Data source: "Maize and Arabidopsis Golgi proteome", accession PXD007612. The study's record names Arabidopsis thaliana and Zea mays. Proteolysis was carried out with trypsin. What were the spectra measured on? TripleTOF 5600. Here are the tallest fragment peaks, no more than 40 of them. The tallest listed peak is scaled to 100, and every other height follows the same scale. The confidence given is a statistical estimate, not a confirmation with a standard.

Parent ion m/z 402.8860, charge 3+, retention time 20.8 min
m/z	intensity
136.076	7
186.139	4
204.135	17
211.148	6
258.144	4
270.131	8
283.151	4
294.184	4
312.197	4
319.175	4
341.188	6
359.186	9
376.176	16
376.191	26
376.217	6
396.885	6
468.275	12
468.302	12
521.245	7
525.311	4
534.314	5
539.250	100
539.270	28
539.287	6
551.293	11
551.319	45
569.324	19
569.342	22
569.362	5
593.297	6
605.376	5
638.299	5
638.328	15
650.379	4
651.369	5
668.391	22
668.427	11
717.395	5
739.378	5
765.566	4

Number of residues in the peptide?
The peptide is 11 residues long.

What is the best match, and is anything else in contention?
KEPLTVYGDGK - 99%

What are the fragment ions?
136.076 imm(Y), 204.135 y2, 211.148 PL internal, 258.144 b2, 270.131 y5²⁺, 294.184 PLT-H2O internal, 312.197 PLT internal, 376.176 y4, 396.885 parent-H2O³⁺, 468.275 b4, 521.245 y5-H2O, 539.250 y5, 551.319 b5-H2O, 569.324 b5, 638.328 y6, 650.379 b6-H2O, 651.369 b6-NH3, 668.391 b6, 739.378 y7

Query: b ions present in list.
b2, b4, b5 and b6.

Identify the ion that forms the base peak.
That's y5 at m/z 539.250, in other words the last 5 residues (YGDGK), charge 1+.

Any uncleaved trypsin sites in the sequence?
1 found, after K1.